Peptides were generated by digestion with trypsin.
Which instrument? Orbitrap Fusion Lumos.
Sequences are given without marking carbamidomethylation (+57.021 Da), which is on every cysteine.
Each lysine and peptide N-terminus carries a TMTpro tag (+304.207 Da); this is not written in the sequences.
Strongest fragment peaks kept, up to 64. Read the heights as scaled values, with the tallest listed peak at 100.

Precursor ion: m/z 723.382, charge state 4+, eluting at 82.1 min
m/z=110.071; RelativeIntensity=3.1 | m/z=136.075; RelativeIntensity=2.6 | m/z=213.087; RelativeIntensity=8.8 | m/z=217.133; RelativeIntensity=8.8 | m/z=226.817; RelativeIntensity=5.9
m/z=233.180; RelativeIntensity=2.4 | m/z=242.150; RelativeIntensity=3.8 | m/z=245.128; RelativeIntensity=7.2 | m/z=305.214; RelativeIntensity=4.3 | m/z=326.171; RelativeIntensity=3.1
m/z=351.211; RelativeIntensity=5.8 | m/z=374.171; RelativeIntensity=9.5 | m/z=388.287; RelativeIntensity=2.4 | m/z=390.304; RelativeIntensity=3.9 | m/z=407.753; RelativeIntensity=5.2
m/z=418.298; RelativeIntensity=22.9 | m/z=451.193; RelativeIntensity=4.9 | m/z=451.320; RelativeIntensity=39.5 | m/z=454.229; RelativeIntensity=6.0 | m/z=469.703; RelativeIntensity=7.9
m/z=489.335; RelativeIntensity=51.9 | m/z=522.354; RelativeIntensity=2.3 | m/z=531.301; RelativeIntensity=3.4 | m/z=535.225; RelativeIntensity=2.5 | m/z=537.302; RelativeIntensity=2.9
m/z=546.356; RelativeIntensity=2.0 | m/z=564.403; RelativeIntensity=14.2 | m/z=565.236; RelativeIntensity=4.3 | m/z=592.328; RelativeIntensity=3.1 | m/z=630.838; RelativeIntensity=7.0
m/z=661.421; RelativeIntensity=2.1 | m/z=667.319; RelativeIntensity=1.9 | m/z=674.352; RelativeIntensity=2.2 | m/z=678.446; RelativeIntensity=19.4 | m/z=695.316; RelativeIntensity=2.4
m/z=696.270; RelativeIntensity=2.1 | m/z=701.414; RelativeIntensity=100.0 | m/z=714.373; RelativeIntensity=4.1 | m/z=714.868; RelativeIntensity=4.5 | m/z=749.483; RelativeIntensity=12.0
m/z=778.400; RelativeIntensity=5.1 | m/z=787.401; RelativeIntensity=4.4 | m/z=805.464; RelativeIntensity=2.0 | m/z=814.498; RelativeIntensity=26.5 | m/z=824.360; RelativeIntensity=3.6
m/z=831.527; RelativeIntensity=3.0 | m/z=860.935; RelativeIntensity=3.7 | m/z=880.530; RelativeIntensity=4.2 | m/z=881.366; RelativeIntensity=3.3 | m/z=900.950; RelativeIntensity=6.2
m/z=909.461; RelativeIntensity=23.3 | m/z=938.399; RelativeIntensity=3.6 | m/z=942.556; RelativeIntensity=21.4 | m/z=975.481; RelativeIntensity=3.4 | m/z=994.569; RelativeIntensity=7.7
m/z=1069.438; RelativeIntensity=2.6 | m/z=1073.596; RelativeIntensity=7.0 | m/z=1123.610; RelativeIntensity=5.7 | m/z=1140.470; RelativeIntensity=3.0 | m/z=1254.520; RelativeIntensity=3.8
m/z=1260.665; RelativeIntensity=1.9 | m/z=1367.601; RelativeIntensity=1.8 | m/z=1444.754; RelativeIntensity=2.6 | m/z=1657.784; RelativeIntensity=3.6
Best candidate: IAPDLQMPFEPSHENMANLK (prob. 99%)
Mods: only the fixed ones
Monoisotopic mass: 2889.5014 Da
Intensity explained: 84%
Backbone bonds with an ion: 18 of 19
Stretches of unproven order: P3-D4
Peak annotations:
b4 701.414
b2 489.335
y1 451.320
b5 814.498
y13^2 909.461
b1 418.298
b6 942.556
y3 678.446
y2 564.403
y4 749.483
internal-PFE 374.171
internal-PD 213.087
internal-PF-28 217.133
y6 994.569
internal-PF 245.128
y8^2 630.838
b7 1073.596
y13-17^2 900.950
internal-PDLQ 454.229
y7 1123.610
y11-18^2 778.400
internal-EPSH 451.193
y11^2 787.401
cleaved tag 305.214
internal-PSHEN 565.236
y5 880.530
y10-17^2 714.373
a1 390.304
internal-LQ 242.150
y12^2 860.935
imm H 110.071
internal-PDL 326.171
y10 1444.754
internal-PFEPSH 695.316
y9^2 674.352
y3-17 661.421
y8 1260.665